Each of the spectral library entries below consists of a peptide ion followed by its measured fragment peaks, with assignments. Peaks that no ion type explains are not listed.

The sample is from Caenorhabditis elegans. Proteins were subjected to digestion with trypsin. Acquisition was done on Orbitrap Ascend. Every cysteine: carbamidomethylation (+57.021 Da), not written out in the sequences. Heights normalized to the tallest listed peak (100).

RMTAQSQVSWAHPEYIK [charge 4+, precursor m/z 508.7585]
129.102 <86> (y1-18), 130.086 <41> (y1-17), 147.113 <70> (y1), 389.195 <32> (b3), 460.232 <84> (b4), 522.268 <27> (y8^2), 565.785 <100> (y9^2), 588.291 <77> (b5), 615.319 <83> (y10^2), 649.355 <71> (y5),
670.835 <27> (y11-17^2), 722.867 <27> (y12^2), 786.421 <32> (y6), 803.384 <27> (b7), 857.452 <27> (y7)
How sure: secure, 99%